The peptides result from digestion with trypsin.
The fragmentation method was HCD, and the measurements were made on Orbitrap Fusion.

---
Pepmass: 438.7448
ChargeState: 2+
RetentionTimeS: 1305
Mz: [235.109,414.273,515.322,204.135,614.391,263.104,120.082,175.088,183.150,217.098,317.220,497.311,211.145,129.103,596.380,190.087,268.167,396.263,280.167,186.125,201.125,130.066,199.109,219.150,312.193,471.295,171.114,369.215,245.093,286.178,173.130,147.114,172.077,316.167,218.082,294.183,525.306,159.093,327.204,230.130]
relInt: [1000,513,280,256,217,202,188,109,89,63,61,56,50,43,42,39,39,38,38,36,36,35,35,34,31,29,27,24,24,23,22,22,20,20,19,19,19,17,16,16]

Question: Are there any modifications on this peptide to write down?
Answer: The answer is no.

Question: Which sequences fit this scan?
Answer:
#1 DFVTPIGK [confident, 99%]

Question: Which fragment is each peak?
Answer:
ion	m/z
a2	235.109
y4	414.273
y5	515.322
y2	204.135
y6	614.391
b2	263.104
imm(F)	120.082
int(PI-CO)	183.150
y3	317.220
y5-H2O	497.311
int(PI)	211.145
y1-H2O	129.103
y6-H2O	596.380
int(PIG)	268.167
y4-H2O	396.263
y2-H2O	186.125
int(VT)	201.125
int(TP)	199.109
int(TPI)	312.193
int(IG)	171.114
int(TPIG)	369.215
b2-H2O	245.093
int(VT-CO)	173.130
y1	147.114
int(TPI-H2O)	294.183

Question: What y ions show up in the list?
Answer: y1, y2, y3, y4, y5 and y6.

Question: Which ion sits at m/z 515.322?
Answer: It is y5 at m/z 515.322: the last 5 residues (TPIGK), charge 1+.